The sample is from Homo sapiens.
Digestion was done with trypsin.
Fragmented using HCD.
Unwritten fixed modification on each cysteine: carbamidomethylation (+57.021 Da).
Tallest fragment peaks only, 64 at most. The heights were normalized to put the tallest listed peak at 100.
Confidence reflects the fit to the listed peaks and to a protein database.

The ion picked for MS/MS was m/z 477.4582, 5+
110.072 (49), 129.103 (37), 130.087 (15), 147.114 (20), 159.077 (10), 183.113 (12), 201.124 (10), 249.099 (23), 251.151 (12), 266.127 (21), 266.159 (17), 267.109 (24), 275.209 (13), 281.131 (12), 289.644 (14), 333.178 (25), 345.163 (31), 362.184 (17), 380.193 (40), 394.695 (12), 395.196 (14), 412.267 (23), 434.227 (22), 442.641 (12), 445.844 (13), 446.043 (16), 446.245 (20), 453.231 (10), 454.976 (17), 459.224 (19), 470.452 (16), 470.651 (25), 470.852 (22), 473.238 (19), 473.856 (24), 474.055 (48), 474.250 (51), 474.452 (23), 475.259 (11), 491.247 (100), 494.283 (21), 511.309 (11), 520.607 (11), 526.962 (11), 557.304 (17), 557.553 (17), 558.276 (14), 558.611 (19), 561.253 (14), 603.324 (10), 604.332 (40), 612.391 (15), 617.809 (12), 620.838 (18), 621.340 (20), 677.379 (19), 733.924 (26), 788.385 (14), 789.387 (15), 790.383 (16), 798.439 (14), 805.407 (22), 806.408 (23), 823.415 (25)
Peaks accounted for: imm. H 110.07 | y(1)-H2O+ 129.10 | y(1)-NH3+ 130.09 | y(1)+ 147.11 | b(2)+ 159.08 | y(2)+ 275.21 | b(5)++ 281.13 | b(6)++ 345.16 | b(7)++ 394.70 | y(3)+ 412.27 | y(18)^5 445.84 | y(18)^5 isotope 446.04 | y(18)^5 2nd isotope 446.25 | b(8)++ 459.22 | p-H2O^5 473.86 | p-NH3^5 474.06 | b(14)+++ 558.28 | b(14)+++ isotope 558.61 | b(5)+ 561.25 | y(5)+ 612.39 | y(10)++ 620.84 | y(11)++ 677.38 | y(12)++ 733.92 | b(7)+ 788.39 | y(13)++ 798.44
Leading candidate: GTHQHQVELIERDEVSLHKK
How sure: 0.99
Competing matches: -
Precursor mass error: +6.0 ppm
Explained intensity: 38%
Species: Homo sapiens
Residues the ladder does not order: G1-T2, H3-H5, E11-E14, S16-L17
Further peaks fit a co-eluting peptide: EHLLQSNIGTGEK, charge 3, m/z 475.92; its peaks: b(2)+ 267.11 | y(3)+ 333.18 | b(3)+ 380.19 | y(4)+ 434.23 | y(5)+ 491.25 | y(6)+ 604.33 | b(5)+ 621.34 | y(8)+ 805.41